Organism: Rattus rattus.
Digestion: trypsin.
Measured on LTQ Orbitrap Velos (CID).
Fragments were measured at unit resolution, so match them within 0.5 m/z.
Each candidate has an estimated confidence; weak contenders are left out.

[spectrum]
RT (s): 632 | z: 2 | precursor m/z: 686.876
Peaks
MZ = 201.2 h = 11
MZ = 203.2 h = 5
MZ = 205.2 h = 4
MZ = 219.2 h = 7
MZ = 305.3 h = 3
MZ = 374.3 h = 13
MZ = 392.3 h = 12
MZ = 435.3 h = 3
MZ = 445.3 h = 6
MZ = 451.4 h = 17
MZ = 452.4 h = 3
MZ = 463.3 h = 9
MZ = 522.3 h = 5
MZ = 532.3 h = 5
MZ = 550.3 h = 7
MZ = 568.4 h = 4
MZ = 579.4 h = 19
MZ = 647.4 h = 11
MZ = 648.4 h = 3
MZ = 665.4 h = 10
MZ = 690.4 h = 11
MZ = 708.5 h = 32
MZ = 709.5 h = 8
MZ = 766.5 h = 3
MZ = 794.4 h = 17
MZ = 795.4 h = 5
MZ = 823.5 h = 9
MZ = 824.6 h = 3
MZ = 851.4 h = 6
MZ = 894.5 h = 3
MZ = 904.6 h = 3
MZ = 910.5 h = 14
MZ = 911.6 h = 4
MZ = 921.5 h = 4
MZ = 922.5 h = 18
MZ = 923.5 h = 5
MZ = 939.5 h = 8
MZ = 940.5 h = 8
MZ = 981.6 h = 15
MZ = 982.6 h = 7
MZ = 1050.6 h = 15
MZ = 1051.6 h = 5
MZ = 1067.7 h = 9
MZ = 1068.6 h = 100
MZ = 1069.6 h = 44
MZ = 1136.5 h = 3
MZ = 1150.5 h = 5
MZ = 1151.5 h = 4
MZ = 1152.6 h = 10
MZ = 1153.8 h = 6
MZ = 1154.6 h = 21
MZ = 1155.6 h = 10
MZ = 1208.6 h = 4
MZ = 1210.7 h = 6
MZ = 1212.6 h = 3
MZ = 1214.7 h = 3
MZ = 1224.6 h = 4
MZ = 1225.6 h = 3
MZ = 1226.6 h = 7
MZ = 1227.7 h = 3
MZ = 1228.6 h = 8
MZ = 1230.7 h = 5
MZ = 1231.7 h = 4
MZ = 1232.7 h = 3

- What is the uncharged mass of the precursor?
  1371.737 Da, where the mass equals 2 times (m/z − 1.00728).

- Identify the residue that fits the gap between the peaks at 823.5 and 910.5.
  The two peaks differ by 87.0; this matches serine (S), residue mass 87.0.

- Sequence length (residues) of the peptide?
  Peptide length = 8 residues.

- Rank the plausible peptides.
  (+304.21)-SASDEGAK(+304.21)
ID confidence: very high

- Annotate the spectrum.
  451.4 y1 +K(+304.21), 579.4 y3 +GA, 708.5 y4 +E, 823.5 y5 +D, 910.5 y6 +S, 981.6 y7 +A, 392.3 b1 +(+304.21)-S, 463.3 b2 +A, 550.3 b3 +S, 665.4 b4 +D, 794.4 b5 +E, 851.4 b6 +G, 922.5 b7 +A, 690.4 y4-H2O, 445.3 b2-H2O, 532.3 b3-H2O, 647.4 b4-H2O, 904.6 b7-H2O, 435.3 a2, 766.5 a5, 894.5 a7, 452.4 y1 M+1, 648.4 b4-H2O M+1, 709.5 y4 M+1, 795.4 b5 M+1, 824.6 y5 M+1, 911.6 y6 M+1, 923.5 b7 M+1, 982.6 y7 M+1

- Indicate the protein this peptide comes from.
  Sialidase-1 (Neu1, Q99PW3, Rattus norvegicus), residues 94 to 101.

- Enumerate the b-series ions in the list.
  b1, b2, b3, b4, b5, b6 and b7.

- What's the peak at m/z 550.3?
  Ion b3 is the peak at m/z 550.3: the first 3 residues (SAS), charge 1+.